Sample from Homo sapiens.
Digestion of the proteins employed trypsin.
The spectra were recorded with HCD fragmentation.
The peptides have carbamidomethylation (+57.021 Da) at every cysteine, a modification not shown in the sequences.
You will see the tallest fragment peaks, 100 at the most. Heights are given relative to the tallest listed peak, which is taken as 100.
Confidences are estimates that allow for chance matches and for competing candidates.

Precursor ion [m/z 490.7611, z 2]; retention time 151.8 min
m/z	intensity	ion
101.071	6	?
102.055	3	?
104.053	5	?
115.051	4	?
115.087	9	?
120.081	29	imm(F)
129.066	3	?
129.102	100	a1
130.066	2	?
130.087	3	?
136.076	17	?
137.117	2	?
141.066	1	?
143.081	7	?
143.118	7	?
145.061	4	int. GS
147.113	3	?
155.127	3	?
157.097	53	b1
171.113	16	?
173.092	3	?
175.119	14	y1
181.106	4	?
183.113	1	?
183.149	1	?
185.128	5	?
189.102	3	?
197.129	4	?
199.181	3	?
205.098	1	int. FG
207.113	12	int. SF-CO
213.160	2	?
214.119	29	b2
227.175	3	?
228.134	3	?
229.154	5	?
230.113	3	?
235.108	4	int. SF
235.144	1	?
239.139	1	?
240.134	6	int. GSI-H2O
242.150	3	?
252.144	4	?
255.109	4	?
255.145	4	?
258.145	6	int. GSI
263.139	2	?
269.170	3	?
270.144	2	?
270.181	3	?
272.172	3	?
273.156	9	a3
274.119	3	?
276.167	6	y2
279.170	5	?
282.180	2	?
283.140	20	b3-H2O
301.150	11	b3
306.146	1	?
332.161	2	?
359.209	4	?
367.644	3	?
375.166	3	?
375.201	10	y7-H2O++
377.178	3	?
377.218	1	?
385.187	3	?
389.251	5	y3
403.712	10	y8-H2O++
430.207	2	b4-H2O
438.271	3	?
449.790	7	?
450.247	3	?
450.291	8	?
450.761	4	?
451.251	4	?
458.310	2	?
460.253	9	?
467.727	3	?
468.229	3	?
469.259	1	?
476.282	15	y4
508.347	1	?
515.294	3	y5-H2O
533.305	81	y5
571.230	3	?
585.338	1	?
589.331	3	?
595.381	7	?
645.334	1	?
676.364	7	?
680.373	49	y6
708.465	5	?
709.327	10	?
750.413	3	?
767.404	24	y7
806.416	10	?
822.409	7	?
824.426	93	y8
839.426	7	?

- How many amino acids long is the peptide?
  It contains 9 residues.

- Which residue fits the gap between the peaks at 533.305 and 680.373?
  Between the peaks lies a gap of 147.068, matching phenylalanine (F), for which the residue mass is 147.068.

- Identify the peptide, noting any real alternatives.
  [+43.0058]-LGSFGSITR (prob. 0.99)

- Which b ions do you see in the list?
  b1, b2 and b3.

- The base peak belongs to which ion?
  Ion: a1. m/z: 129.102. Corresponds to the first residue (L), charge 1+, minus CO.

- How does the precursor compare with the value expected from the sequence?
  The calculated value is m/z 490.7616, and the resulting error is -1.1 ppm.